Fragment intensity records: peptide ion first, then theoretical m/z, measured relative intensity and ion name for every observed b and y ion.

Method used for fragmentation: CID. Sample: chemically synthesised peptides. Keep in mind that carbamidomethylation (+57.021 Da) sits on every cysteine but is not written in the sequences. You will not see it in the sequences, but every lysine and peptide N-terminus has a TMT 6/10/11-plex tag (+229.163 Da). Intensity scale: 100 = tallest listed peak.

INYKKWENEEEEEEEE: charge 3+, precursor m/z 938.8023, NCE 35
343.254	6	b1+
457.297	3	b2+
489.313	6	b4++
667.942	14	b5++
760.981	100	b6++
825.503	47	b7++
882.524	25	b8++
919.394	3	y12++
947.046	11	b9++
977.618	3	b4+
1011.567	25	b10++
1076.088	44	b11++
1098.023	6	y13++
1140.609	53	b12++
1179.555	6	y14++
1205.131	56	b13++
1236.576	14	y15++
1269.652	58	b14++
1294.444	6	y10+
1334.173	8	b15++
1334.876	11	b5+

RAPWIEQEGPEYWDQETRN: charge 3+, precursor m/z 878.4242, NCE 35
289.162	1	y2+
370.724	4	b4++
386.271	4	b1+
390.210	11	y3+
427.266	5	b5++
457.308	4	b2+
491.787	19	b6++
519.252	3	y4+
554.361	1	b3+
555.817	20	b7++
556.244	2	y8++
620.338	31	b8++
620.765	15	y9++
647.311	29	y5+
648.849	32	b9++
669.291	6	y10++
697.802	9	y11++
740.440	10	b4+
761.896	25	b11++
762.338	82	y6+
826.353	11	y13++
843.428	24	b12++
853.525	17	b5+
890.874	1	y14++
936.468	13	b13++
947.416	2	y15++
948.417	27	y7+
982.567	15	b6+
993.981	100	b14++
1040.456	4	y16++
1058.010	9	b15++
1088.982	6	y17++
1110.626	8	b7+
1111.480	24	y8+
1122.532	24	b16++
1124.501	2	y18++
1173.055	13	b17++
1239.668	38	b8+
1240.523	15	y9+
1251.106	3	b18++
1296.690	10	b9+
1337.576	10	y10+
1394.597	17	y11+
1522.785	2	b11+
1523.640	4	y12+
1651.698	2	y13+
1685.849	1	b12+

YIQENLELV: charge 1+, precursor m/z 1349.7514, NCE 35
393.234	3	b1+
506.318	6	b2+
634.376	10	b3+
763.419	18	b4+
877.462	28	b5+
990.546	39	b6+
1119.588	100	b7+
1232.672	95	b8+